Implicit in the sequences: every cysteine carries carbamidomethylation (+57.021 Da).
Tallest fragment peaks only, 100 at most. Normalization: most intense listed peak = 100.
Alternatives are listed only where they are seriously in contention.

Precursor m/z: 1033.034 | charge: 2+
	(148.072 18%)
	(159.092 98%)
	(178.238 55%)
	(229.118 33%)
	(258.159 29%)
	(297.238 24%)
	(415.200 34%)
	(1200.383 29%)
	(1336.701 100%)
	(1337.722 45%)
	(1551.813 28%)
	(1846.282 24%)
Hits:
1. VEWVGSAPTVSQTSLNYVK (60%)
Precursor neutral mass: 2064.053 Da
Peak assignments: 1336.70 y12, 1551.81 y15, 229.12 b2, 415.20 b3, 159.09 W immonium

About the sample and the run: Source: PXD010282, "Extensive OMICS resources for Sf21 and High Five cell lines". Organisms in this study: Spodoptera frugiperda and Trichoplusia ni. Recorded for this sample: strain: High Five; material: cells; extract: tryptic peptides, high pH reversed-phase prefractionated; method: MaxQuant Andromeda peak list, HCD FTMS. The digestion used trypsin. These are deconvoluted peaks, so an ion of higher charge, the precursor included, can appear at its 1+ m/z.